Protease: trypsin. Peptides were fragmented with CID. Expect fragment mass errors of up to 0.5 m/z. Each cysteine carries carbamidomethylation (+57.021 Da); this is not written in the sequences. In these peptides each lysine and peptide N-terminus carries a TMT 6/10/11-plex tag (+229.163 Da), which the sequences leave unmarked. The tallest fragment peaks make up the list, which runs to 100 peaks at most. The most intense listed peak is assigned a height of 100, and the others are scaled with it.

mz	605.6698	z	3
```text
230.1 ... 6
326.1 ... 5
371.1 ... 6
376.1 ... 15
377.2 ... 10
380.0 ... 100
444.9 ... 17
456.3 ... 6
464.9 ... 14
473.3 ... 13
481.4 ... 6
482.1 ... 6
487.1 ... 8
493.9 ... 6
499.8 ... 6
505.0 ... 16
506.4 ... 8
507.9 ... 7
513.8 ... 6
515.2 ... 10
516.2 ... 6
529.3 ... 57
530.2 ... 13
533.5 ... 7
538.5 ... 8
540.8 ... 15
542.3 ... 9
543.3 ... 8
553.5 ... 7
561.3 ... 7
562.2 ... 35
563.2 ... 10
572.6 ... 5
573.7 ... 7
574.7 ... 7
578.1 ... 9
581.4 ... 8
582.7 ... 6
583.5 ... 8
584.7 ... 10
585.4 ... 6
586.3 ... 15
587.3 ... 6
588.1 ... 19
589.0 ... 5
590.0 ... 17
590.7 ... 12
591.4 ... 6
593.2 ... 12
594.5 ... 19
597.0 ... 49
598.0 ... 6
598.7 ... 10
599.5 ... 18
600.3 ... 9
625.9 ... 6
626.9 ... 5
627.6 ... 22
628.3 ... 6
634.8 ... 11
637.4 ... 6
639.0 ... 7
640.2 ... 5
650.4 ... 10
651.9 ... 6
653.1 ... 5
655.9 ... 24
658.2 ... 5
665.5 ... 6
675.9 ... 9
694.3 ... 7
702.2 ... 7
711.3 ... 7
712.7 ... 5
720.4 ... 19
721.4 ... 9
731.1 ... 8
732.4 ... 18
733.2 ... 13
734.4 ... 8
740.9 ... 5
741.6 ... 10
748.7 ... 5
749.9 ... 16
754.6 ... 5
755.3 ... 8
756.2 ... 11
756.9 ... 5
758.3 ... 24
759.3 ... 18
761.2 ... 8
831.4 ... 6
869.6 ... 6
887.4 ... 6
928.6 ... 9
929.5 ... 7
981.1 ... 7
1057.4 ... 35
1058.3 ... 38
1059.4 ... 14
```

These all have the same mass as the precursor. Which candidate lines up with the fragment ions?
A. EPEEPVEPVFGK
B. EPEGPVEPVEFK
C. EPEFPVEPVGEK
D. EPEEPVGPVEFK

C

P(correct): 0.99
Fragment annotation: 380.0 is y5++, 529.3 is b7++, 1057.4 is b7, 562.2 is y3, 758.3 is y5, 655.9 is b10++, 732.4 is b4, 599.5 is prec-H2O+++, 505.0 is y2, 376.1 is y1, 464.9 is b6++, 563.2 is y3 M+1, 578.1 is b8++, 542.3 is y8++, 487.1 is y2-H2O, 887.4 is y6, 493.9 is y7++